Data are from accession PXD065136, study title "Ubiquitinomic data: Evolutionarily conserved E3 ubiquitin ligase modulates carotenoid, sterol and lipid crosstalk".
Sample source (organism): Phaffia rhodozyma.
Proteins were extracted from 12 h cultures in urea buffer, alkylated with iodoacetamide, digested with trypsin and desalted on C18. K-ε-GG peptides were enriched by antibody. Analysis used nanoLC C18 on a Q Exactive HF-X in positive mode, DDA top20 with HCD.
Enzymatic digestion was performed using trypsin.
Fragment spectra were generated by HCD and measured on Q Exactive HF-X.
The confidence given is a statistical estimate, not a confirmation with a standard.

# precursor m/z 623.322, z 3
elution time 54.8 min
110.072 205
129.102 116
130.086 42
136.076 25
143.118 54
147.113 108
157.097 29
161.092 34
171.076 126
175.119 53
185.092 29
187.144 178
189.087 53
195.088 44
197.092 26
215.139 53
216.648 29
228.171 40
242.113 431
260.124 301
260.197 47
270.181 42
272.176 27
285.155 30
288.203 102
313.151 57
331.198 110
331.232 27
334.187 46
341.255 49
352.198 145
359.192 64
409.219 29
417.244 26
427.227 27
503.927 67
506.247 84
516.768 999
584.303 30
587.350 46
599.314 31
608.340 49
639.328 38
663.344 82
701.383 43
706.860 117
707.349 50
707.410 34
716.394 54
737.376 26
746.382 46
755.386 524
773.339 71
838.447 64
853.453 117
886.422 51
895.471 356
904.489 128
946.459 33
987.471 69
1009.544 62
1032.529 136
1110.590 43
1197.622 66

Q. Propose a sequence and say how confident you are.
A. TSAVPSGASTGVHEAVELR (99%)

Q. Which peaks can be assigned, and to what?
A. 755.39 is y15++ | 242.11 is b3-H2O | 260.12 is b3 | 110.07 is Imm-H | 171.08 is b2-H2O | 706.86 is y14++ | 853.45 is y7 | 129.10 is internal-GV-CO | 331.20 is a4 | 288.20 is y2 | 663.34 is y13++ | 1197.62 is y11 | 359.19 is b4 | 1009.54 is y9 | 313.15 is internal-PSGA | 716.39 is y6 | 189.09 is b2 | 175.12 is y1 | 587.35 is y5 | 746.38 is y15-H2O++ | 1110.59 is y10 | 161.09 is a2 | 599.31 is y11++ | 157.10 is internal-GV | 185.09 is internal-PS | 427.23 is y7++ | 417.24 is y3

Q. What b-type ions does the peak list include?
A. b2, b3 and b4.

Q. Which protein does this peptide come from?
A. phosphopyruvate hydratase (A0A0F7SMS0), residues 32 to 50.

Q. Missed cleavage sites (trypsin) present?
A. No.